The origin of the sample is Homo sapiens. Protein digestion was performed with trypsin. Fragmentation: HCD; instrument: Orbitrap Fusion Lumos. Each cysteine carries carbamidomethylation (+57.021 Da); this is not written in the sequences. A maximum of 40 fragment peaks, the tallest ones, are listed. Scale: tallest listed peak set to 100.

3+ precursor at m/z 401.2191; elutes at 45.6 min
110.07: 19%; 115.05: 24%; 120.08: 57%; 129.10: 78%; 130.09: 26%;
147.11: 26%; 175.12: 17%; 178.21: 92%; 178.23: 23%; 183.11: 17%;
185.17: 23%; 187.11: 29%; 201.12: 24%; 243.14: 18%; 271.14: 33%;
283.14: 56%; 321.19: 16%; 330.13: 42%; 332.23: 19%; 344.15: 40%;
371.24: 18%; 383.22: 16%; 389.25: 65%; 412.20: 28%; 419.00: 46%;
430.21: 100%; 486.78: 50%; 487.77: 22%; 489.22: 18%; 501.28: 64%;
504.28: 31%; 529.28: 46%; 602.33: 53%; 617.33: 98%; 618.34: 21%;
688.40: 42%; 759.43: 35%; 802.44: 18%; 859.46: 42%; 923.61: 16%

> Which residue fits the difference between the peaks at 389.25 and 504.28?
gap=115.03; residue=aspartate (D); residue mass=115.03

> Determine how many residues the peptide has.
It has 10 residues.

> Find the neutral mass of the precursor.
1200.635 Da. Working: subtract the proton mass 1.00728 from the m/z, then multiply by 3.

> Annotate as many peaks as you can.
147.11: y1+, 389.25: y2+, 504.28: y3+, 688.40: y5+, 759.43: y6+, 344.15: b3+, 129.10: y1-H2O+, 130.09: y1-NH3+, 371.24: y2-H2O+, 201.12: a2+

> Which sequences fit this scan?
IDDVAALDK(gg)K, firm, 99%

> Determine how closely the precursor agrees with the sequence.
The theoretical value, m/z 401.2189, yields a relative error of +0.4 ppm.

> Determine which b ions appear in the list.
b3.